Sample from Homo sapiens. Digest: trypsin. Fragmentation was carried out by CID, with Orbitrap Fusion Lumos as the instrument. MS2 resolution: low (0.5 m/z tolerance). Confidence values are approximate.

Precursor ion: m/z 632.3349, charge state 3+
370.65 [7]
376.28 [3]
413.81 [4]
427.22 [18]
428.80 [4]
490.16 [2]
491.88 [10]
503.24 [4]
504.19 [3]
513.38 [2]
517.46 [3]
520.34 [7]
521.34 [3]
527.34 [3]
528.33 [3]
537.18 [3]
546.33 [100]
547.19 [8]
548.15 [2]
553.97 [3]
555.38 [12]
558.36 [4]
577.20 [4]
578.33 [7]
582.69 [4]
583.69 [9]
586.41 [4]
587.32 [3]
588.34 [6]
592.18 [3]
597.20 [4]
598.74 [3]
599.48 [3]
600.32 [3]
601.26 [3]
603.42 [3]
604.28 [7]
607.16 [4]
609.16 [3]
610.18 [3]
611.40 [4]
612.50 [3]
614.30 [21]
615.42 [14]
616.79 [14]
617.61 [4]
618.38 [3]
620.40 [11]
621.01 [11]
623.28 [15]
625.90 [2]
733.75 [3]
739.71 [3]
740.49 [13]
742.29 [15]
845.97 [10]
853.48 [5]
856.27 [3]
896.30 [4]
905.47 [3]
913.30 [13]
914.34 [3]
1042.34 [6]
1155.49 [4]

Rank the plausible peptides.
1. (tmt)-AINVLLEGNPDTHSW | firm

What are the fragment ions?
427.22 -> b6^2+, 428.80 -> y7^2+, 491.88 -> b7^2+, 528.33 -> b3, 578.33 -> y10^2+, 616.79 -> b10-H2O^2+, 740.49 -> b5, 742.29 -> y6, 845.97 -> b14^2+, 853.48 -> b6, 856.27 -> y7, 913.30 -> y8, 914.34 -> y8 isotope, 1042.34 -> y9, 1155.49 -> y10

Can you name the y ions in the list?
y6, y7, y8, y9 and y10.